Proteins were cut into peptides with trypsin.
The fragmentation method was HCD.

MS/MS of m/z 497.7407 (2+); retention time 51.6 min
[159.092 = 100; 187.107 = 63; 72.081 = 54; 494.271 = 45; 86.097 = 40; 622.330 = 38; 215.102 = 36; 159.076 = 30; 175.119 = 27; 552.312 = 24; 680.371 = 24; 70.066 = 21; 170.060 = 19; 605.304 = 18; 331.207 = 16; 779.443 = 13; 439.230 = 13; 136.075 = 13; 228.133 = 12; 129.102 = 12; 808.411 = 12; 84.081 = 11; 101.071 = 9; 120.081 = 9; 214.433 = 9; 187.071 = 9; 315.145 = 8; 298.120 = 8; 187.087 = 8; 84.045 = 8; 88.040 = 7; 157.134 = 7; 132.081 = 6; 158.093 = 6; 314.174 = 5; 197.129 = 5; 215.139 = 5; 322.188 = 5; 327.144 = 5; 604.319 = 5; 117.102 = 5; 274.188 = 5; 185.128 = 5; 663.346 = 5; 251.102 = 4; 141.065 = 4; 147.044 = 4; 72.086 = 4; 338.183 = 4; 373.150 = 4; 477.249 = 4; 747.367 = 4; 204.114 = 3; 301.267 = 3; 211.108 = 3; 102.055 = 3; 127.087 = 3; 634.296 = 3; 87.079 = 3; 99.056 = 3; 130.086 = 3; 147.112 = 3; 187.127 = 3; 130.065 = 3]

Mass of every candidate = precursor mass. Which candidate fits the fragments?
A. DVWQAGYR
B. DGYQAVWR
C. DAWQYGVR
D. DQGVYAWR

C, which is DAWQYGVR. Counting the matched b and y ions gives 3 for A, 2 for B, 8 for C and 2 for D.

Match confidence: confident, 99%
Explained peaks:
72.081	immonium V
84.045	immonium Q-17
88.040	a1
101.071	immonium Q
136.075	immonium Y
158.093	y1-17
159.076	a2
159.092	immonium W
175.119	y1
187.071	b2
274.188	y2
315.145	int. WQ
331.207	y3
373.150	b3
477.249	y4-17
494.271	y4
605.304	y5-17
622.330	y5
808.411	y6